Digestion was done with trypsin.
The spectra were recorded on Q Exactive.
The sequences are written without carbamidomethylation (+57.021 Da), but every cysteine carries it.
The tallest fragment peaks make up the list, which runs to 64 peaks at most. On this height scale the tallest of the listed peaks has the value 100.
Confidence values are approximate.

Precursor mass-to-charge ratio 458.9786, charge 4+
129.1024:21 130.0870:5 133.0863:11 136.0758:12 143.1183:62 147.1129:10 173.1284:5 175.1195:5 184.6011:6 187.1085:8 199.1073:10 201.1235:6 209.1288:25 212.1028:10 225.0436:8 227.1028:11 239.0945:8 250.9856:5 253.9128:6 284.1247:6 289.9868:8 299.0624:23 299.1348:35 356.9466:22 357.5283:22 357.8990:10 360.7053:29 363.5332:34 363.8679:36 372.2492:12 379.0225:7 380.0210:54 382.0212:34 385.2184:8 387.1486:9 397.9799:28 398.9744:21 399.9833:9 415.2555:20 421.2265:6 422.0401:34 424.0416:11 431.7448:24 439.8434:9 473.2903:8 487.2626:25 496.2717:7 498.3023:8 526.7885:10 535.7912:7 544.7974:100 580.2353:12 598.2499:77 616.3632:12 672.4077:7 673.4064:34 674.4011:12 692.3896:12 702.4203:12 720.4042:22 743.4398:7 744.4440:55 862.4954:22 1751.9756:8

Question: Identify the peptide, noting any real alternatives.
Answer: PNSPSDFPEGLGHITHK (0.99)

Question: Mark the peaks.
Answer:
| m/z | ion |
|---|---|
| 129.10 | y1-H2O |
| 130.09 | y1-NH3 |
| 147.11 | y1 |
| 184.60 | y3-NH3++ |
| 212.10 | b2 |
| 284.12 | internal PEG |
| 299.13 | b3 |
| 363.53 | y10+++ |
| 363.87 | y10+++ isotope |
| 385.22 | y3 |
| 387.15 | internal SPSD |
| 431.74 | y8++ |
| 487.26 | y9-H2O++ |
| 496.27 | y9++ |
| 498.30 | y4 |
| 535.79 | y10-H2O++ |
| 544.80 | y10++ |
| 580.24 | b6-H2O |
| 598.25 | b6 |
| 692.39 | y6 |
| 862.50 | y8 |

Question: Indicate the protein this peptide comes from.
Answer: Putative lysosomal acid phosphatase (A0A4D5S8C1, Ixodes scapularis), residues 117 to 133; number of other genes with the same peptide: 1.

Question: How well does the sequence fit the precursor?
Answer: Computed m/z 458.9786, giving 0.0 ppm error.

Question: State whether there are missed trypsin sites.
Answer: None.

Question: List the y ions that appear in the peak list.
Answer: y1, y3, y4, y6, y8, y9 and y10.